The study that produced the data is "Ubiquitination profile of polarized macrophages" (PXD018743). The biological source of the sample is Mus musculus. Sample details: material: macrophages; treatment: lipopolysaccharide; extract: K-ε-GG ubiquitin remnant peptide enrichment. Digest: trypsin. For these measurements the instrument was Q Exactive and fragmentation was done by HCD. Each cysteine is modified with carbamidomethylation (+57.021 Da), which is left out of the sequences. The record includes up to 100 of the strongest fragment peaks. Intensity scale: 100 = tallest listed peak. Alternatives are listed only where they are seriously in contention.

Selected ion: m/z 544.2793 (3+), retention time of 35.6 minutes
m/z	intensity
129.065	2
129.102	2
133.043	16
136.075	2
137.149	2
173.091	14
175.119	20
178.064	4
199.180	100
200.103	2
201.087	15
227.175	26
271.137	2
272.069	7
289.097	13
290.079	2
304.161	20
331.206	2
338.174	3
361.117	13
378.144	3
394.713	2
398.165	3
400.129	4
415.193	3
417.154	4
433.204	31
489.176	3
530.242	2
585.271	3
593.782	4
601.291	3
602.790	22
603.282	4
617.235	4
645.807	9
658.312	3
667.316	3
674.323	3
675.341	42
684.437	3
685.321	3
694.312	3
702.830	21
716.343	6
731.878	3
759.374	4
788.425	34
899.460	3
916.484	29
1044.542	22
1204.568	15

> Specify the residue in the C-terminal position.
Arginine, written R.

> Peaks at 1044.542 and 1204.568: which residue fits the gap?
It works out to 160.026, which fits cysteine (C) with carbamidomethylation (residue mass 160.031).

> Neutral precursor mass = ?
1629.816 Da, i.e. (m/z − 1.00728) × 3.

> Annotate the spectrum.
175.119 is y1, 304.161 is y2, 433.204 is y3, 675.341 is y4, 338.174 is y4++, 788.425 is y5, 394.713 is y5++, 916.484 is y6, 1044.542 is y7, 1204.568 is y8, 602.790 is y8++, 667.316 is y9++, 702.830 is y10++, 759.374 is y11++, 227.175 is b2, 415.193 is y3-H2O, 658.312 is y4-NH3, 899.460 is y6-NH3, 593.782 is y8-H2O++, 694.312 is y10-NH3++, 199.180 is a2, 173.091 is internal AE-CO, 201.087 is internal AE, 272.069 is internal EC-H2O, 289.097 is internal CQ, 290.079 is internal EC, 361.117 is internal AEC, 417.154 is internal CQQ, 489.176 is internal AECQ, 530.242 is internal CQQL, 133.043 is C(cam) immonium

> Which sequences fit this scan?
1. LIAECQQLK(gg)EER (confidence 0.99)

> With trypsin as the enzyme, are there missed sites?
There are none.